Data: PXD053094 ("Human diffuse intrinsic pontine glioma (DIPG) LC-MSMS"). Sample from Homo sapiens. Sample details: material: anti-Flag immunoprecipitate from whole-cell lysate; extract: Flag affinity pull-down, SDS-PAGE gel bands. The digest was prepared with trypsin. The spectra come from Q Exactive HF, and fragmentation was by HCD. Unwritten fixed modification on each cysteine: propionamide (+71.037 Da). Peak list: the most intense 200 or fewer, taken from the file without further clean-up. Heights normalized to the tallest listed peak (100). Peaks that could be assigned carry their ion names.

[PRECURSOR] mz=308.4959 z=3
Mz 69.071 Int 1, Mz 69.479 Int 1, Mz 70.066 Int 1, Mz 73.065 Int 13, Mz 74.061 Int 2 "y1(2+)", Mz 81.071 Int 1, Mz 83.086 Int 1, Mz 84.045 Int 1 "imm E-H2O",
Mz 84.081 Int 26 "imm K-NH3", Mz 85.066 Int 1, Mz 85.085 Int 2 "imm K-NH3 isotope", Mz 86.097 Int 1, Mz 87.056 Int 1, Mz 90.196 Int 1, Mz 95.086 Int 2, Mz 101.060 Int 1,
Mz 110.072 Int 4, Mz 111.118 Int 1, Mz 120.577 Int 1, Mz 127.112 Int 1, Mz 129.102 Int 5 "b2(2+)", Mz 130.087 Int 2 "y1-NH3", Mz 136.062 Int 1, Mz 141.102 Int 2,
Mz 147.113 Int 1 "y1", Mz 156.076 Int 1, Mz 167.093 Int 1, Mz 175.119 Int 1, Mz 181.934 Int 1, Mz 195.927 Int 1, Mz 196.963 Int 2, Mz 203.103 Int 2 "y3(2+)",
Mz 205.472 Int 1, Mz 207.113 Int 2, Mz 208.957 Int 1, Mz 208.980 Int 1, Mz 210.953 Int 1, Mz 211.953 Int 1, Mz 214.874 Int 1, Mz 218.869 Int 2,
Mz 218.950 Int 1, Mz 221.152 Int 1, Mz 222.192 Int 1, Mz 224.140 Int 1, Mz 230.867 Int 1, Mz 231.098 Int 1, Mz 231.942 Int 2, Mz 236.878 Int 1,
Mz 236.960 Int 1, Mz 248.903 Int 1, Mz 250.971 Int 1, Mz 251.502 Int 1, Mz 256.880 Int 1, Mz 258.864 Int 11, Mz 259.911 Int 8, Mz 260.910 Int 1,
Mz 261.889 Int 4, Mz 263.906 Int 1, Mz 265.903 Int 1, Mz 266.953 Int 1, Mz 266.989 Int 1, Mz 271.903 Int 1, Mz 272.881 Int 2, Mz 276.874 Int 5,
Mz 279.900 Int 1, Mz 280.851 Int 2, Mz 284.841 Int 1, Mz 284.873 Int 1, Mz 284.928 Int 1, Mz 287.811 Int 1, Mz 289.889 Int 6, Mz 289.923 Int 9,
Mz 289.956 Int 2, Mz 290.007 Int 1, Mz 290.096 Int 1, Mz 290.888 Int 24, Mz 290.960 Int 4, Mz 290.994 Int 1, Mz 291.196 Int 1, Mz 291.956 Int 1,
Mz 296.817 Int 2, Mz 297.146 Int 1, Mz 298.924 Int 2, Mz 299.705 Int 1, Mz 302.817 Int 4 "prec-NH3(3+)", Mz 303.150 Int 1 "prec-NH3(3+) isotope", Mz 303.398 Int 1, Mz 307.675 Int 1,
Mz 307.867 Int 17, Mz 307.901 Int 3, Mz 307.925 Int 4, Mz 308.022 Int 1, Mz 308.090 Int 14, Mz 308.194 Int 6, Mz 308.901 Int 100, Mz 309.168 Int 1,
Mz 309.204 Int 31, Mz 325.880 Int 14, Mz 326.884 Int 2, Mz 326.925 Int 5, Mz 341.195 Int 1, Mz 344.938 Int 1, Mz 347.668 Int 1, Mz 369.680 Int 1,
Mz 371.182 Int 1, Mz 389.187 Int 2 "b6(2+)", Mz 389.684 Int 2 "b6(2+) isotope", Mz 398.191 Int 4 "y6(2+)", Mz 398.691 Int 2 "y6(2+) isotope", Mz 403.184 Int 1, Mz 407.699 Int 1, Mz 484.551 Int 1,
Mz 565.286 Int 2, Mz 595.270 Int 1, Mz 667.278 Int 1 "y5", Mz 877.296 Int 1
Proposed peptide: KKMMEEK (prob. 70%); alternatively something else (prob. 30%)
Observed mass: 922.466 Da